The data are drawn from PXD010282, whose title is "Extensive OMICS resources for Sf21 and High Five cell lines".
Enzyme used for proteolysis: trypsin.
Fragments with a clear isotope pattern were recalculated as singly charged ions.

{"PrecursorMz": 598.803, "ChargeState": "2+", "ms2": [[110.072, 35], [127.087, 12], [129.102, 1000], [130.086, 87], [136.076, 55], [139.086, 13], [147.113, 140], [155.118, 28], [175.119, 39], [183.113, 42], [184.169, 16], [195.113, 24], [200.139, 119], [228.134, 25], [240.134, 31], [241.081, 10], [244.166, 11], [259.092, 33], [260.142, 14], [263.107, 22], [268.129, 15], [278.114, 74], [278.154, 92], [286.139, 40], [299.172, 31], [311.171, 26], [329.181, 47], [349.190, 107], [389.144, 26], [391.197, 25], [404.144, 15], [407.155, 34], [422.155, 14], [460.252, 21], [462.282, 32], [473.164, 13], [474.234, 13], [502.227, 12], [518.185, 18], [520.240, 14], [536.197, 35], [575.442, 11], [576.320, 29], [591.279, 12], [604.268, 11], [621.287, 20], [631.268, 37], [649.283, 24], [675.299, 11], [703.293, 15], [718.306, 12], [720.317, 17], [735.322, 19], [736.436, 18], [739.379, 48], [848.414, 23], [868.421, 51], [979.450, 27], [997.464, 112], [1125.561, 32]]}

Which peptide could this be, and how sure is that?
AKEEYNIAMK, 0.99

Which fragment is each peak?
  129.102 y(1)-H2O
  147.113 y(1)
  200.139 b(2)
  997.464 y(8)
  349.190 y(3)
  278.154 y(2)
  130.086 y(1)-NH3
  136.076 imm(Y)
  868.421 y(7)
  739.379 y(6)
  329.181 b(3)
  183.113 b(2)-NH3
  536.197 int EEYN
  407.155 int EYN
  1125.561 y(9)
  299.172 int NIA
  576.320 y(5)
  979.450 y(8)-H2O
  311.171 b(3)-H2O
  389.144 int EYN-H2O
  391.197 int YNI
  848.414 b(7)
  621.287 b(5)
  404.144 int EEY-H2O
  520.240 int EYNI
  260.142 y(2)-H2O
  422.155 int EEY
  718.306 b(6)-NH3

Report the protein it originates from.
FACT complex subunit SSRP1 (LOC118281790, A0A9R0E2R5, Spodoptera frugiperda), residues 605 to 614 (shared; other genes: 1).

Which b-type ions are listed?
b2, b3, b5 and b7.